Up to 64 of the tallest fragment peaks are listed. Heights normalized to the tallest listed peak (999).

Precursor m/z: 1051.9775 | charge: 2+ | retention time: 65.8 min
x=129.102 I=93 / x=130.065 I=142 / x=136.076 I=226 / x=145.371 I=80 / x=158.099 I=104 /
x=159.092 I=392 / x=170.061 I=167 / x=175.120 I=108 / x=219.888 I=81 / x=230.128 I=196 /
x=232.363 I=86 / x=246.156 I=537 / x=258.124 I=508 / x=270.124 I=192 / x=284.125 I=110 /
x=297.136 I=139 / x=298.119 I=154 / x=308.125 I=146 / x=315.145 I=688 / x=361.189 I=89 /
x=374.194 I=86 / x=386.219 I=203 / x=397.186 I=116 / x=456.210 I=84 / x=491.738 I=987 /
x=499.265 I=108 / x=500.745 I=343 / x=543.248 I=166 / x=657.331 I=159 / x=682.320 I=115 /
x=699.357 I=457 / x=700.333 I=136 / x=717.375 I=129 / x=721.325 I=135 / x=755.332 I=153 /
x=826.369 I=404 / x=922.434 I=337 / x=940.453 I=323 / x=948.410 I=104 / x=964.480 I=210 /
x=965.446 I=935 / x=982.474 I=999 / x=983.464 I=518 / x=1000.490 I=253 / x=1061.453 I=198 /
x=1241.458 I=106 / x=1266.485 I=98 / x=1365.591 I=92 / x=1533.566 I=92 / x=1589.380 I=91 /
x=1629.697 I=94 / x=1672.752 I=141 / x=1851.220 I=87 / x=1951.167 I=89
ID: no reliable match
Measured neutral mass: 2101.940 Da

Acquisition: Sample from Haloferax volcanii. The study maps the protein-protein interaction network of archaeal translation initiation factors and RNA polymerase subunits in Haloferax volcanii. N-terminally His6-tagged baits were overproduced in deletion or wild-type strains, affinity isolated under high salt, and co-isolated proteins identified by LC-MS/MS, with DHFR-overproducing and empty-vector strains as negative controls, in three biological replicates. The sample: material: cytoplasmic extract, nickel affinity eluate; extract: His6-tag co-affinity isolation, tryptic digest. The protease used was trypsin. Fragmentation: HCD; instrument: LTQ Orbitrap Velos.